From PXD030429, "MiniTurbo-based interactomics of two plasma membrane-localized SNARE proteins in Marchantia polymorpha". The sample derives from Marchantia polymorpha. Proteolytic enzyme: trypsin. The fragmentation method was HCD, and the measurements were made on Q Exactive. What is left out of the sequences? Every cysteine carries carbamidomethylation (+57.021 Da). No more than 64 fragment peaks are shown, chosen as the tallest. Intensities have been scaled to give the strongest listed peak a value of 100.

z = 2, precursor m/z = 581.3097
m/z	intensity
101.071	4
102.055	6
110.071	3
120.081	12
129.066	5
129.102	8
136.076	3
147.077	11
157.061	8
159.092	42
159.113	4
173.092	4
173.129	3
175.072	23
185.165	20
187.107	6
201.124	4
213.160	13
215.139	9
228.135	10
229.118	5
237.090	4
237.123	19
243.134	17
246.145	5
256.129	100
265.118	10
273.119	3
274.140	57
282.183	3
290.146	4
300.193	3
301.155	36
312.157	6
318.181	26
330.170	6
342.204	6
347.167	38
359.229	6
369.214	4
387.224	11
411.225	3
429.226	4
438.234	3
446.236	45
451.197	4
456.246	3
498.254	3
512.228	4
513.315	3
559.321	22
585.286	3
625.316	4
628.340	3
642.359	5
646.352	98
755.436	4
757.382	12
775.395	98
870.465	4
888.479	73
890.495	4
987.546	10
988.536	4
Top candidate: SSVLESIVGRD
Reliability: 0.99
Alternatives: none
Modified residues: none; Error: +1.0 ppm; Share of listed intensity explained: 75%; Cleavages seen: 8 of 10; Precursor neutral mass: 1160.605 Da; Termini: one end was not made by the enzyme
Ions assigned:
101.071	4	?
102.055	6	immonium E
110.071	3	?
120.081	12	?
129.066	5	?
129.102	8	?
136.076	3	?
147.077	11	a2
157.061	8	b2-H2O
159.092	42	?
159.113	4	internal SV-CO
173.092	4	?
173.129	3	internal SI-CO
175.072	23	b2
185.165	20	internal VL-CO
187.107	6	internal SV
201.124	4	internal SI
213.160	13	internal VL
215.139	9	internal LE-CO
228.135	10	?
229.118	5	?
237.090	4	?
237.123	19	?
243.134	17	internal LE
246.145	5	a3
256.129	100	b3-H2O
265.118	10	?
273.119	3	y2-NH3
274.140	57	b3
282.183	3	internal SVL-H2O
290.146	4	y2
300.193	3	internal SVL
301.155	36	?
312.157	6	?
318.181	26	?
330.170	6	?
342.204	6	internal VLE
347.167	38	y3
359.229	6	a4
369.214	4	b4-H2O
387.224	11	b4
411.225	3	?
429.226	4	?
438.234	3	?
446.236	45	y4
451.197	4	?
456.246	3	?
498.254	3	b5-H2O
512.228	4	?
513.315	3	?
559.321	22	y5
585.286	3	b6-H2O
625.316	4	?
628.340	3	y6-H2O
642.359	5	?
646.352	98	y6
755.436	4	?
757.382	12	y7-H2O
775.395	98	y7
870.465	4	y8-H2O
888.479	73	y8
890.495	4	?
987.546	10	y9
988.536	4	?